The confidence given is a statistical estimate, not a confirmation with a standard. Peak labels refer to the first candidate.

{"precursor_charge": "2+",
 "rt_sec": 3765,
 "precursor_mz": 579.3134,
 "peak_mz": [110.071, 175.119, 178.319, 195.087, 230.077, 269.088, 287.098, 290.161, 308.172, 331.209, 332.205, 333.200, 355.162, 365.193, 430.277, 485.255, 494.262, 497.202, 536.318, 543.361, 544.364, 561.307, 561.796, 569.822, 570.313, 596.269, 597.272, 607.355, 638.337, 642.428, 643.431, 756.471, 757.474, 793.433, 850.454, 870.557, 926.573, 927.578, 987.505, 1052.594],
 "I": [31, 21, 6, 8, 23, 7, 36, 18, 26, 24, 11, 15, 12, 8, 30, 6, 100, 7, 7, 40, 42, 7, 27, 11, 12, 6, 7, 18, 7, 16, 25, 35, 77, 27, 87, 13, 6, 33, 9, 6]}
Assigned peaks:
- y1, 175.119
- y4, 536.318
- y5, 607.355
- y6, 793.433
- y7, 850.454
- y8 2+, 494.262
- b3, 308.172
- b4, 365.193
- y8-H2O 2+, 485.255
- b3-H2O, 290.161
- parent-H2O 2+, 570.313
- HG internal, 195.087
- H immonium, 110.071
Match: GLHGWAFTLR (likely, 75%) or GLHGWAFTIR (unlikely, 25%)
Mass alone cannot separate the I and L versions.

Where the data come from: The study's record names Yarrowia lipolytica and Rhodotorula toruloides. The sample: strain: IFO0880; material: cells; method: label-free data-dependent acquisition, Orbitrap Fusion Lumos. Protease for the digest: trypsin. Frag. method: HCD.